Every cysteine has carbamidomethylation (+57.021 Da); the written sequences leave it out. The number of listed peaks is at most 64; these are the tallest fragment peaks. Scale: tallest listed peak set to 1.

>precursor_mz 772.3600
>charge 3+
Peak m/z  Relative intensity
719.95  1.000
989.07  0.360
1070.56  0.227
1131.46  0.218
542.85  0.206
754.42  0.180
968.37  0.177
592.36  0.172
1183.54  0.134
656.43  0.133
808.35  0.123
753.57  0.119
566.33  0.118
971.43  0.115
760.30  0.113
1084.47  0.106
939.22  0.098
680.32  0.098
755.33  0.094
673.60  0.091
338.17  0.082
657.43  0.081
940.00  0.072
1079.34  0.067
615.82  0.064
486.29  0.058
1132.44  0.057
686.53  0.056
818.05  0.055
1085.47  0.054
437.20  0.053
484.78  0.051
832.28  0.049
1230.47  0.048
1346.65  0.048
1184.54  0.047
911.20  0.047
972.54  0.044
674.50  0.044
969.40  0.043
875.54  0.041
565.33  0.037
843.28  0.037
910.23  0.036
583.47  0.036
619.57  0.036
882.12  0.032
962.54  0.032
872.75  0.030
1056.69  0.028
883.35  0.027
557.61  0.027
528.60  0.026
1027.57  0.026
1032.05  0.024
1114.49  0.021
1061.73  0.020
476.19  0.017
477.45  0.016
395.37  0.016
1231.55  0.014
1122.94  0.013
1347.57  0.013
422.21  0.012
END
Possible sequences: {"(ac)-LHFQM(ox)EQIVYCQDQVYR": "moderate"}
Observed mass: 2314.058 Da
Peak assignments: 338.17 y2; 437.20 y3; 565.33 y4; 680.32 y5; 808.35 y6; 968.37 y7; 484.78 y7(2+); 1131.46 y8; 566.33 y8(2+); 1230.47 y9; 615.82 y9(2+); 1347.57 b10; 754.42 b11(2+); 989.07 b15(2+); 969.40 y7+i; 1132.44 y8+i; 1231.55 y9+i

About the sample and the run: The sample material stems from Homo sapiens. SILAC-labelled 293T cells transfected with tagged constructs; streptavidin affinity purification; pooled samples on SDS-PAGE, in-gel trypsin digestion; nanoLC C18 reversed phase, Orbitrap Velos Pro, data-dependent Top20 CID. Sample conditions: strain: 293T; material: cell lysate; extract: streptavidin affinity purification. Digestion enzyme: trypsin. Instrument | LTQ Orbitrap Velos. Fragments were measured at unit resolution, so match them within 0.5 m/z.